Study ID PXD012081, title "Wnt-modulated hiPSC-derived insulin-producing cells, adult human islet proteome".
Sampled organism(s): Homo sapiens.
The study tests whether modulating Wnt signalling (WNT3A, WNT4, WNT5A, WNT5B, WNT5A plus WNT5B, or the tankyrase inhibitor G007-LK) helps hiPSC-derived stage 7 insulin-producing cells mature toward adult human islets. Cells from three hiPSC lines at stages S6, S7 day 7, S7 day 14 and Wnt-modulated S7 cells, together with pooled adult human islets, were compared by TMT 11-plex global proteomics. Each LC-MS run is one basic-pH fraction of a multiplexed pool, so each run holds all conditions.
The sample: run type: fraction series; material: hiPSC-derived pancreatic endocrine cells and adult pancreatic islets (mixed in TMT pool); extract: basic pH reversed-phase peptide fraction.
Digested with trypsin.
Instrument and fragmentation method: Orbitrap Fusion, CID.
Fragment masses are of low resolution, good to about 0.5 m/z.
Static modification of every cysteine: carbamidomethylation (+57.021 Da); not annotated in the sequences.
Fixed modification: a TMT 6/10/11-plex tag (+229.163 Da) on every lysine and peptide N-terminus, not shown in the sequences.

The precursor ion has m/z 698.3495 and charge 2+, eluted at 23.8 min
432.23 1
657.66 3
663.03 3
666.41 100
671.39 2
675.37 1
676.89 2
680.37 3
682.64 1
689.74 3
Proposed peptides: {"M(+15.99)MQAQEAVSR": 0.35, "MM(+15.99)QAQEAVSR": 0.20, "something else": 0.45}
The fragments leave the site open.
Precursor neutral mass: 1394.684 Da
Labelled peaks under the best match: 432.23 is y_4